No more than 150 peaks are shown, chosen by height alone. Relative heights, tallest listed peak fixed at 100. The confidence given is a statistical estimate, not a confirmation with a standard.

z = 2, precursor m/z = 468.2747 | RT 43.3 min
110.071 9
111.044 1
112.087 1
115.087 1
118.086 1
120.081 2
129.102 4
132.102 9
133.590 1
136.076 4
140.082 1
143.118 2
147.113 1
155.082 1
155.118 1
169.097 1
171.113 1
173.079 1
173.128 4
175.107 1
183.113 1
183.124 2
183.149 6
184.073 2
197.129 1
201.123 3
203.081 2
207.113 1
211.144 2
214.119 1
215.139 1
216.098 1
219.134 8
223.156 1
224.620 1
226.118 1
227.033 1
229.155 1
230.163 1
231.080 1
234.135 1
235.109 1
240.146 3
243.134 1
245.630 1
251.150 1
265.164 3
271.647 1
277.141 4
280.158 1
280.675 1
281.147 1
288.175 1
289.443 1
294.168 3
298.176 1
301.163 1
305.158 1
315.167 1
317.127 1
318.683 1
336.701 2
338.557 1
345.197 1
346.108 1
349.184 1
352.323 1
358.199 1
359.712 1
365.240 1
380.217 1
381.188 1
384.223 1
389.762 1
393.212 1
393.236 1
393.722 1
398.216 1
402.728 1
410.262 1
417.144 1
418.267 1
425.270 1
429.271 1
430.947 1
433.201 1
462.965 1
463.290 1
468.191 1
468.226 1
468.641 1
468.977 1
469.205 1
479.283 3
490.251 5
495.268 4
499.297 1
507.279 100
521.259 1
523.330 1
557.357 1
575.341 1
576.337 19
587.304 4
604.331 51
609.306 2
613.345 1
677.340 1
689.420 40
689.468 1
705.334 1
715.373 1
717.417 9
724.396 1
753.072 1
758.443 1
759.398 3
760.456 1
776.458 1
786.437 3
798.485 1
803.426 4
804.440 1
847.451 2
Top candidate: HRVNPLSL
Certainty: 99%
Other candidates: none found
Modifications: none
Elemental formula: C41H70N14O11
Backbone bonds with an ion: 7 of 7
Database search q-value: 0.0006
Interpreted peaks: 110.071 H immonium, 112.087 R-NH3 immonium, 132.102 y1, 183.149 PL-CO internal, 201.123 y2-H2O, 211.144 PL internal, 214.119 VN internal, 219.134 y2, 245.630 b4-NH3++, 277.141 b2-NH3, 294.168 b2, 298.176 PLS internal, 365.240 a3, 393.236 b3, 393.722 b7-H2O++, 402.728 b7++, 429.271 y4, 479.283 a4, 490.251 b4-NH3, 507.279 b4, 576.337 a5, 587.304 b5-NH3, 604.331 b5, 689.420 a6, 717.417 b6, 776.458 a7, 786.437 b7-H2O, 798.485 y7, 804.440 b7

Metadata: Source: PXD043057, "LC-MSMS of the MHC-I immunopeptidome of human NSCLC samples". The biological source of the sample is Homo sapiens. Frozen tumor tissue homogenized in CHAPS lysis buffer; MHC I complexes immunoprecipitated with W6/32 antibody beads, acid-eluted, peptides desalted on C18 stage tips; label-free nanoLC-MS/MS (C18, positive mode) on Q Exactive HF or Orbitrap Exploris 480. The peptides were measured without protease digestion.